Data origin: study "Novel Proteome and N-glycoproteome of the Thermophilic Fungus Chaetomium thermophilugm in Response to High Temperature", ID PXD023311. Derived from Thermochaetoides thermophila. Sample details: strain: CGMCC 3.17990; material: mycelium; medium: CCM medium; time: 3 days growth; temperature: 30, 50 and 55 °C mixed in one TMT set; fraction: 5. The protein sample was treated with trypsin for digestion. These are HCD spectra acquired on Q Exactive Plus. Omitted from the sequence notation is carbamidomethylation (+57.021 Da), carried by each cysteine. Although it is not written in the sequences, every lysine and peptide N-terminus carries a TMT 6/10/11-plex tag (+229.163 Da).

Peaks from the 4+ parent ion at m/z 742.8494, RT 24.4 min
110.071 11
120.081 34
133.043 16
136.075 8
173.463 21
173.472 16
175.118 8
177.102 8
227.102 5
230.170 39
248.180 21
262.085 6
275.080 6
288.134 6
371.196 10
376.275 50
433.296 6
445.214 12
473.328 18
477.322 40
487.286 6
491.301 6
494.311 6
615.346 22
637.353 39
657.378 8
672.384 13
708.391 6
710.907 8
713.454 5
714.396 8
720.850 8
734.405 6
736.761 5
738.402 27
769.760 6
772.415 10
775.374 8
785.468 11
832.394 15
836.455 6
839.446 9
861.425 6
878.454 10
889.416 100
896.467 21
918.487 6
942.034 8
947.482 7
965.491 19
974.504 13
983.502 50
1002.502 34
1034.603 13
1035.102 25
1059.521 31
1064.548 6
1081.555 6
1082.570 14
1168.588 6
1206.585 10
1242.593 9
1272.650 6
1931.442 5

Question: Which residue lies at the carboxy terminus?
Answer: It is lysine (K).

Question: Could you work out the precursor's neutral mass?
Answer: Neutral mass = 4 × (m/z − 1.00728) = 2967.368 Da.

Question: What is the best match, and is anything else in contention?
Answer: WAQCGGIGFTGCTTCVSGTTCTK
Match confidence: 0.99

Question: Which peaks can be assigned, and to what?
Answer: 889.416 is b(6), 983.502 is y(7), 376.275 is y(1), 477.322 is y(2), 230.170 is cleaved tag, 637.353 is y(3), 1002.502 is b(7), 120.081 is imm. F, 1059.521 is b(8), 738.402 is y(4), 615.346 is b(3), 896.467 is y(6), 965.491 is y(7)-H2O, 133.043 is imm. C(cam), 832.394 is b(5), 1082.570 is y(8), 974.504 is a(7), 1206.585 is b(9), 878.454 is y(6)-H2O, 1242.593 is y(9), 839.446 is y(5), 775.374 is b(4), 861.425 is a(6), 262.085 is CT internal, 487.286 is b(2), 275.080 is CGG internal

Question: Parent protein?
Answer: Cellulase (CTHT_0045500, G0S9D9, Chaetomium thermophilum), residues 279 to 301.

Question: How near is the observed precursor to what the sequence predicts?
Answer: From the calculated m/z, 742.8511, an error of -2.3 ppm follows.

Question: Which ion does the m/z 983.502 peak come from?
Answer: The identity of the m/z 983.502 peak is y(7): the last 7 residues (SGTTCTK), charge 1+.